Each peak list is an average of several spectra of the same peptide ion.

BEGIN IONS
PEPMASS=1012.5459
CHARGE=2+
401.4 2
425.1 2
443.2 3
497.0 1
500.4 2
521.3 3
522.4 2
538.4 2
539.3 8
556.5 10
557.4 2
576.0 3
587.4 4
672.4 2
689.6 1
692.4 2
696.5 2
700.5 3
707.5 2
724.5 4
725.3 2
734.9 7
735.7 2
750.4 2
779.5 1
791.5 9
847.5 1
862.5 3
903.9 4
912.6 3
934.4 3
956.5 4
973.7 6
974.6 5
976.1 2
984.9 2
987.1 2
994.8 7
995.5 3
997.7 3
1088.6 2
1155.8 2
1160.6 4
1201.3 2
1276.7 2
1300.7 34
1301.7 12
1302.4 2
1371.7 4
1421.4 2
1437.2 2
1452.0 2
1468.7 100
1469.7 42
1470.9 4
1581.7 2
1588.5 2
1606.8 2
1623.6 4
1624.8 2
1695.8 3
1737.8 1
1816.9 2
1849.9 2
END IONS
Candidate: LSQNLPAPDDC(+57.02)ILSVLLR (prob. 0.99)
Molecular formula: C88H150N24O28S
Calculated mass: 2023.0772 Da
Explained intensity: 75%
Source protein: Chromatin structure-remodeling complex subunit snf21 (snf21, Q9UTN6)
Residues: 85-102
Peak annotations: 401.4 (y3) | 425.1 (b4-H2O) | 443.2 (b4) | 500.4 (y4) | 538.4 (b5-H2O) | 539.3 (b5-NH3) | 556.5 (b5) | 557.4 (b5 isotope) | 587.4 (y5) | 696.5 (a7) | 700.5 (y6) | 707.5 (b7-NH3) | 724.5 (b7) | 734.9 (y13++) | 791.5 (y14++) | 912.6 (y16++) | 973.7 (y8) | 974.6 (y8 isotope) | 1088.6 (y9) | 1300.7 (y11) | 1301.7 (y11 isotope) | 1371.7 (y12) | 1468.7 (y13) | 1469.7 (y13 isotope) | 1606.8 (b15-NH3) | 1695.8 (y15) | 1849.9 (b17)

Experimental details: organism=Schizosaccharomyces pombe. Which fragmentation method? CID. Fragment masses are of low resolution, good to about 0.5 m/z.